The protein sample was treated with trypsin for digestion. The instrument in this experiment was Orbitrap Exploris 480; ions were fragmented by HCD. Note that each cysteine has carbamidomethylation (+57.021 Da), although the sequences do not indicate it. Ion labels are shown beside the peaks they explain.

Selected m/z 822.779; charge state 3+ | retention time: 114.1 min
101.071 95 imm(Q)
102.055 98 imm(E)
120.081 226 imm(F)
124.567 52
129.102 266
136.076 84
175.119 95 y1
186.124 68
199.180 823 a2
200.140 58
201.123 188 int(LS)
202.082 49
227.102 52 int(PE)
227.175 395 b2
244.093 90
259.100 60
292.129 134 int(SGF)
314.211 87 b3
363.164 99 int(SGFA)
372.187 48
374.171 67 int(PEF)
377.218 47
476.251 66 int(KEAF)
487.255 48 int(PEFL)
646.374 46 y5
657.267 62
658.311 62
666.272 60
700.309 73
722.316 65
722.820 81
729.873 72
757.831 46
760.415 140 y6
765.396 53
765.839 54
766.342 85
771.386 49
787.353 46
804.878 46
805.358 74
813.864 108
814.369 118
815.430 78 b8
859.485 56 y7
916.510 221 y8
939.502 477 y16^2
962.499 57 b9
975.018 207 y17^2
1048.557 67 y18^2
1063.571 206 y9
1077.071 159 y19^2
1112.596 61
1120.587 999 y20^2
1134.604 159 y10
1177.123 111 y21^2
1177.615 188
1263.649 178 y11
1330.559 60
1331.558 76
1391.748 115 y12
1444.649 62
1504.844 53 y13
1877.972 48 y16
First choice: ILSGFAPEFLKEAFGVNMQIVR
Assignment confidence: confident, 99%
Mods: none
Calculated monoisotopic mass: 2465.3141 Da
Explained intensity: 71%
Bonds covered: 17 of 21
Neutral mass: 2465.315 Da
Peptide ends: one end was not made by the enzyme
Order not shown by the fragments: P7-E8, M18-V21